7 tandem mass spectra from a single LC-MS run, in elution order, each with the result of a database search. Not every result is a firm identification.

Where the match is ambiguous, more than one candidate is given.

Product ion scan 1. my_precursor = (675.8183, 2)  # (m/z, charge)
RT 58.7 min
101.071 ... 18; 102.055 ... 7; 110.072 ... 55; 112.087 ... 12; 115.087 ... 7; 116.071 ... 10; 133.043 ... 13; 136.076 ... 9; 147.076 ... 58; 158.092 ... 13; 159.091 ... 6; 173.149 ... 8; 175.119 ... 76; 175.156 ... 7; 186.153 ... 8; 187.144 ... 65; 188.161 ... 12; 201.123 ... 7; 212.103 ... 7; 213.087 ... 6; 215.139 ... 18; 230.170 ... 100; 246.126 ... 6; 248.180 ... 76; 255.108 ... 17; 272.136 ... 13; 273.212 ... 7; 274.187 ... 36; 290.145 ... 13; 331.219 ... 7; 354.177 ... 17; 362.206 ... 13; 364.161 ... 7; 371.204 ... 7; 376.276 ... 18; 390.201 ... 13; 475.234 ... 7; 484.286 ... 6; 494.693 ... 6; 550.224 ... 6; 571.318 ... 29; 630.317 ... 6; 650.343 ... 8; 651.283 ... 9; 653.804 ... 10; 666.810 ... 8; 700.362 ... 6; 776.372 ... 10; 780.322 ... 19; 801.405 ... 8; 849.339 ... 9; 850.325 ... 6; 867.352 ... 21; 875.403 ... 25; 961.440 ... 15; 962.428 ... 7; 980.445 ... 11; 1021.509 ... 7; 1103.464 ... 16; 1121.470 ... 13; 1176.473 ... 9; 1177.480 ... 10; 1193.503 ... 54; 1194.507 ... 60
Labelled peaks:
mz,ion
175.119,y1 +R
272.136,y2 +N[-17.0265]
371.204,y3 +V
484.286,y4 +L
571.318,y5 +S
700.362,y6 +E
801.405,y7 +T
961.440,y8 +C[+57.0215]
390.201,b1 +[+229.1629]-C[+57.0215]
550.224,b2 +C[+57.0215]
651.283,b3 +T
780.322,b4 +E
867.352,b5 +S
980.445,b6 +L
158.092,y1-NH3
255.108,y2-NH3
354.177,y3-NH3
849.339,b5-H2O
962.428,b6-H2O
362.206,a1
666.810,prec-H2O^2
102.055,immonium E
112.087,immonium R-NH3
133.043,immonium C(cam)
230.170,intact tag
Call: [+229.1629]-C[+57.0215]C[+57.0215]TESLVN[-17.0265]R, probability 0.75; or other, probability 0.25

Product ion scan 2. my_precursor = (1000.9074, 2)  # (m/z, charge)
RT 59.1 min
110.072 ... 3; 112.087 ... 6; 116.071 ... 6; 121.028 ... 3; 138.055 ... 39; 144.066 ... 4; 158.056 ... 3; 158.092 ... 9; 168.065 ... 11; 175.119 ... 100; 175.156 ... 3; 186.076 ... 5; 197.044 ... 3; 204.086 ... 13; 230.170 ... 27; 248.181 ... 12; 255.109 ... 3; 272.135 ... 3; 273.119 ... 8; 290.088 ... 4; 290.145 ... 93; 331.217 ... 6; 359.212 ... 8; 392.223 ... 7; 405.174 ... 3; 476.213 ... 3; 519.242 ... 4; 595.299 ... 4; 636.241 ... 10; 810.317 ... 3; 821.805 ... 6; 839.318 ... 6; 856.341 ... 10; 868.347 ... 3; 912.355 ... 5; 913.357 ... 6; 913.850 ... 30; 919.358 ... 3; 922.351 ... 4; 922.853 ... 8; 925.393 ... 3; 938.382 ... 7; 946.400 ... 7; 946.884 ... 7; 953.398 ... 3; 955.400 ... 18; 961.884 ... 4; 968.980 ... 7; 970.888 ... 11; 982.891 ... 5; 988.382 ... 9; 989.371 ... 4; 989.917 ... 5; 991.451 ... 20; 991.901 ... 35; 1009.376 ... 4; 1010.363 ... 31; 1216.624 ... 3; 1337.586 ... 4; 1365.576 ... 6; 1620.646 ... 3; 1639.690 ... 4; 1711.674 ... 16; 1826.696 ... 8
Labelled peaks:
mz,ion
175.119,y1 +R
290.145,y2 +D
405.174,y3 +D
476.213,y4 +A
636.241,y5 +C[+57.0215]
991.451,y8 +LLE
821.805,y13^2
359.212,b1 +[+229.1629]-E
519.242,b2 +C[+57.0215]
1010.363,b6
1365.576,b9 +LLE
1711.674,b12 +C[+57.0215]AD
856.341,b12^2
1826.696,b13 +D
913.850,b13^2
158.092,y1-NH3
272.135,y2-H2O
273.119,y2-NH3
331.217,a1
1337.586,a9
991.901,prec-H2O^2
110.072,immonium H
112.087,immonium R-NH3
230.170,intact tag
Call: [+229.1629]-EC[+57.0215]C[+57.0215]HGDLLEC[+57.0215]ADDR and a sodium ion in place of a proton (+21.982 Da), position not fixed by the fragments, probability 0.90

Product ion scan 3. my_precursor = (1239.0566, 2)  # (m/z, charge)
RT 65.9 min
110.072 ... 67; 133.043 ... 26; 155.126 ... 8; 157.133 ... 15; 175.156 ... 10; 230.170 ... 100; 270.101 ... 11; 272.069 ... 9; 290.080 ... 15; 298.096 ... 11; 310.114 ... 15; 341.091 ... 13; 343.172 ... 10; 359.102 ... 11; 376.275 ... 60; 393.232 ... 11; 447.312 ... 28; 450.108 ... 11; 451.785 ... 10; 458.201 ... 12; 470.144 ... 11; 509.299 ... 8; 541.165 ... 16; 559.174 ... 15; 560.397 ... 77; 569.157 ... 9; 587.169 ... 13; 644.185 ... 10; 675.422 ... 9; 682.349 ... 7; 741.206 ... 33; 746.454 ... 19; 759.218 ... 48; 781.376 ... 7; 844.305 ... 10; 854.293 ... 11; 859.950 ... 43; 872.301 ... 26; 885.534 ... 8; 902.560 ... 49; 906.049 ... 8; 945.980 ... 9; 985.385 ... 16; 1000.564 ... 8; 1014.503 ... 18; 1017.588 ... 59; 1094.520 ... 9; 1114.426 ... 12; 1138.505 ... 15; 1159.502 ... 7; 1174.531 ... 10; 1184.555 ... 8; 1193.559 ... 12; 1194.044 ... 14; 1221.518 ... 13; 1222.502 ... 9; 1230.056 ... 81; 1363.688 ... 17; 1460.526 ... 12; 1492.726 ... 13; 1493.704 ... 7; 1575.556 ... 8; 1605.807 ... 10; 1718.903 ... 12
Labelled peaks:
mz,ion
376.275,y1 +K[+229.1629]
447.312,y2 +A
560.397,y3 +L
675.422,y4 +D
746.454,y5 +A
902.560,y6 +R
1017.588,y7 +D
1363.688,y10 +C[+57.0215]AD
682.349,y10^2
1492.726,y11 +E
1605.807,y12 +L
1718.903,y13 +L
859.950,y13^2
945.980,y15^2 +GD
1014.503,y16^2 +H
1094.520,y17^2 +C[+57.0215]
1174.531,y18^2 +C[+57.0215]
290.080,b2 +EC[+57.0215]
450.108,b3 +C[+57.0215]
587.169,b4 +H
644.185,b5 +G
759.218,b6 +D
872.301,b7 +L
985.385,b8 +L
1114.426,b9 +E
1460.526,b12 +C[+57.0215]AD
1575.556,b13 +D
885.534,y6-NH3
1000.564,y7-NH3
272.069,b2-H2O
569.157,b4-H2O
741.206,b6-H2O
854.293,b7-H2O
559.174,a4
844.305,a7
1230.056,prec-H2O^2
270.101,C[+57.0215]H-CO internal
298.096,C[+57.0215]H internal
310.114,HGD internal
343.172,DRA internal
458.201,ADDR internal
470.144,C[+57.0215]HGD internal
110.072,immonium H
133.043,immonium C(cam)
230.170,intact tag
Call: EC[+57.0215]C[+57.0215]HGDLLEC[+57.0215]ADDRADLAK[+229.1629], probability 0.99

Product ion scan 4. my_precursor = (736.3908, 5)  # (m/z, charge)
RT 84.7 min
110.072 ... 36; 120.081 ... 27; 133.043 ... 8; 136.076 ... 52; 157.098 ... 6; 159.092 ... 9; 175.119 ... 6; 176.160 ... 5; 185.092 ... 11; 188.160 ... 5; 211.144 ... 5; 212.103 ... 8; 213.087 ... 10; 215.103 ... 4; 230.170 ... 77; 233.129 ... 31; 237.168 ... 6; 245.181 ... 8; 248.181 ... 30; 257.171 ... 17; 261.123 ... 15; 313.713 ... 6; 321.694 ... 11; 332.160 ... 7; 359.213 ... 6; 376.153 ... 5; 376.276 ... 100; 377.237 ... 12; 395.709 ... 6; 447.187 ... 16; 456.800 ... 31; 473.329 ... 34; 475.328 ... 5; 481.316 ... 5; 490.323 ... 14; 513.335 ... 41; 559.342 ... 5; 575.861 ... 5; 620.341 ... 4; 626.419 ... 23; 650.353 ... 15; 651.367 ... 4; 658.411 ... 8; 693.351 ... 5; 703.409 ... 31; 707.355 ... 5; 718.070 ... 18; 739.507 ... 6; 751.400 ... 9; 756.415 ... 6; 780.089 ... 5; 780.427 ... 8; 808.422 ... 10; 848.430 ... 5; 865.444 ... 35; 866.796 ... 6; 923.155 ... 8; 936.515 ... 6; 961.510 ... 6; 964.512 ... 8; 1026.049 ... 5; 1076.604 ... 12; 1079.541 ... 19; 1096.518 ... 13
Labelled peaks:
mz,ion
376.276,y1 +K[+229.1629]
513.335,y2 +H
257.171,y2^2
626.419,y3 +I
313.713,y3^2
739.507,y4 +I
475.328,y6^2 +PL
575.861,y9^2 +SGG
1076.604,y16^2
718.070,y16^3
756.415,y17^3 +D
780.089,y18^3 +A
866.796,y20^3 +PY
377.237,b1 +[+229.1629]-F
490.323,b2 +L
650.353,b3 +C[+57.0215]
751.400,b4 +T
808.422,b5 +G
865.444,b6 +G
964.512,b7 +V
1079.541,b8 +D
780.427,a5
936.515,a7
157.098,GV internal
185.092,DP-CO internal
211.144,PL internal
212.103,PN internal
213.087,DP internal
215.103,VD internal
233.129,PY-CO internal
261.123,PY internal
332.160,PYA internal
376.153,DPY internal
447.187,DPYA internal
110.072,immonium H
120.081,immonium F
133.043,immonium C(cam)
136.076,immonium Y
230.170,intact tag
Call: [+229.1629]-FLC[+57.0215]TGGVDPYADPNTC[+57.0215]K[+229.1629]GDSGGPLIIHK[+229.1629] isolated at M+1, probability 0.99

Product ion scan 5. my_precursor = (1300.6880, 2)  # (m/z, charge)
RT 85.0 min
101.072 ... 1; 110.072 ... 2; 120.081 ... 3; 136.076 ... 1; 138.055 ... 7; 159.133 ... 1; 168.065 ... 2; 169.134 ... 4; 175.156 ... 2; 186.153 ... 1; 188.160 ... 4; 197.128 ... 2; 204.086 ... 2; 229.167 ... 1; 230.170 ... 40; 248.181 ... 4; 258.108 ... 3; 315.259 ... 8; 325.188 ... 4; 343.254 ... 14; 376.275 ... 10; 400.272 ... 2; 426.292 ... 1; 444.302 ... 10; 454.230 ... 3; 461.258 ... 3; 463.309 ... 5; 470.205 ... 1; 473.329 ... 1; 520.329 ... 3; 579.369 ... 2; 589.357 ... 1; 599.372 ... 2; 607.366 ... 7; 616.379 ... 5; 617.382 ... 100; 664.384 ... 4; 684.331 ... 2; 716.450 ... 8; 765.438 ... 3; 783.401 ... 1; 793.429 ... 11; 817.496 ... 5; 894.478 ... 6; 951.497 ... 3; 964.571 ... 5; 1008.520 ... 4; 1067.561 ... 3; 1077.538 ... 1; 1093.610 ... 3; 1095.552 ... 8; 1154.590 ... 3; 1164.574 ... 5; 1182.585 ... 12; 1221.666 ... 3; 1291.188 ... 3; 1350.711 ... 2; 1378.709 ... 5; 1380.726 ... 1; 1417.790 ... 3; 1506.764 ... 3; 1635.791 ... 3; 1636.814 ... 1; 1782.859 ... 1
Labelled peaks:
mz,ion
376.275,y1 +K[+229.1629]
463.309,y2 +S
520.329,y3 +G
617.382,y4 +P
716.450,y5 +V
817.496,y6 +T
964.571,y7 +F
1093.610,y8 +E
1221.666,y9 +Q
1417.790,y11 +PV
343.254,b1 +[+229.1629]-I
444.302,b2 +T
607.366,b3 +Y
664.384,b4 +G
793.429,b5 +E
894.478,b6 +T
951.497,b7 +G
1008.520,b8 +G
1095.552,b9 +S
1182.585,b10 +S
1378.709,b12 +PV
1506.764,b13 +Q
599.372,y4-H2O
426.292,b2-H2O
589.357,b3-H2O
1077.538,b9-H2O
1164.574,b10-H2O
315.259,a1
579.369,a3
765.438,a5
1067.561,a9
1154.590,a10
1350.711,a12
1291.188,prec-H2O^2
169.134,PV-CO internal
197.128,PV internal
258.108,QE internal
325.188,PVQ internal
454.230,PVQE internal
101.072,immonium Q
120.081,immonium F
136.076,immonium Y
230.170,intact tag
Call: [+229.1629]-ITYGETGGSSPVQEFTVPGSK[+229.1629] isolated at M+1, probability 0.99

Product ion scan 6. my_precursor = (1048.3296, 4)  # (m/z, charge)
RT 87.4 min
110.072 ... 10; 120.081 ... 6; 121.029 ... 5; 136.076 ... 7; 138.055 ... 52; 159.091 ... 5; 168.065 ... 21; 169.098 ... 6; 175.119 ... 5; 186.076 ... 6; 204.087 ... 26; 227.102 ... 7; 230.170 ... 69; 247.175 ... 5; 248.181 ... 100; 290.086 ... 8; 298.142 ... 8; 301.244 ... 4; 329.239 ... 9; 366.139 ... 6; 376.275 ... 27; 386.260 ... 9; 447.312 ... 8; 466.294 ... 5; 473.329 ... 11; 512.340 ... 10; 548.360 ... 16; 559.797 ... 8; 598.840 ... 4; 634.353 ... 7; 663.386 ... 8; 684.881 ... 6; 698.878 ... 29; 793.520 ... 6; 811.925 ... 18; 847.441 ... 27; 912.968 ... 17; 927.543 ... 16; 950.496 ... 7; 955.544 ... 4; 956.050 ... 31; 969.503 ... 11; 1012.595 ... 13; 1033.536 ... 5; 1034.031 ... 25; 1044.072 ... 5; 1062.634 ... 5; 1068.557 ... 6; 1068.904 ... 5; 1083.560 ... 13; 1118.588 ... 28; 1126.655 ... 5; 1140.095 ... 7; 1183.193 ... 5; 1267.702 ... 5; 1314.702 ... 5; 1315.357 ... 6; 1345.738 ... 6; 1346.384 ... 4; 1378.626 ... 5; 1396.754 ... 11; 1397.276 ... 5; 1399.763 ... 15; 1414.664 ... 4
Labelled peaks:
mz,ion
376.275,y1 +K[+229.1629]
447.312,y2 +A
548.360,y3 +T
663.386,y4 +D
950.496,y7 +GTE
1118.588,y9 +PA
559.797,y9^2
1399.763,y12 +PAL
927.543,y14^2 +PK[+229.1629]
956.050,y15^2 +G
1012.595,y16^2 +L
1126.655,y18^2 +EV
1183.193,y19^2 +L
1397.276,y23^2
298.142,AEP internal
512.340,GPK[+229.1629] internal
110.072,immonium H
230.170,intact tag
Call: [+229.1629]-ARVHVSEEGAEPEAMLEVLGPK[+229.1629]PALPAGTEDTAK[+229.1629] isolated at M+3, probability 0.90

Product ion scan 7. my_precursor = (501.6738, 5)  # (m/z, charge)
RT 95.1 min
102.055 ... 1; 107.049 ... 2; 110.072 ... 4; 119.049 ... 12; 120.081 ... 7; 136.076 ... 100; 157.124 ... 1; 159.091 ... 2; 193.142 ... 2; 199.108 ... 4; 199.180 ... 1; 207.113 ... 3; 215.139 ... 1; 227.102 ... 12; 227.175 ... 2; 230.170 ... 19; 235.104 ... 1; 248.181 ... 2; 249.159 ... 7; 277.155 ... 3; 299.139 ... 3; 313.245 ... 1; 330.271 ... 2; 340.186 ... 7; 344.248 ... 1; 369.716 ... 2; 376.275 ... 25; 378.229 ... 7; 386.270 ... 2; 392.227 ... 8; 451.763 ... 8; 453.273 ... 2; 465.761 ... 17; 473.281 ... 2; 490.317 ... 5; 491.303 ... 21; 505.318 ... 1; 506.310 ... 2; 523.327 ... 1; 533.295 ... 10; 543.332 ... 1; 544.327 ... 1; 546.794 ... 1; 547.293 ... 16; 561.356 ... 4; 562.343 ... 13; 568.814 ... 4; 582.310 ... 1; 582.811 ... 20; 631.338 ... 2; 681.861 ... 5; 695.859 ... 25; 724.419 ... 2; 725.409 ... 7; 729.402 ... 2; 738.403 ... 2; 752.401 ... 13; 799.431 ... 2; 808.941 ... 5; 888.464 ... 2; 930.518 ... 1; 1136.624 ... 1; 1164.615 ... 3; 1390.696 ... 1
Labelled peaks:
mz,ion
376.275,y1 +K[+229.1629]
491.303,y2 +N[+0.9840]
562.343,y3 +A
725.409,y4 +Y
888.464,y5 +Y
386.270,b1 +[+229.1629]-R
523.327,b2 +H
392.227,b4^2 +PY
930.518,b5 +F
465.761,b5^2
547.293,b6^2 +Y
1164.615,b7 +A
582.811,b7^2
631.338,b8^2 +P
695.859,b9^2 +E
752.401,b10^2 +L
808.941,b11^2 +L
544.327,y3-H2O
505.318,b2-H2O
1136.624,a7
199.108,PE-CO internal
199.180,LL-CO internal
227.102,PE internal
227.175,LL internal
249.159,LY-CO internal
277.155,LY internal
340.186,PEL internal
453.273,PELL internal
102.055,immonium E
110.072,immonium H
120.081,immonium F
136.076,immonium Y
230.170,intact tag
Call: [+229.1629]-RHPYFYAPELLYYAN[+0.9840]K[+229.1629], probability 0.85; or other, probability 0.15

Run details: Sample: Bos taurus. Protease: trypsin. For these measurements the instrument was Q Exactive.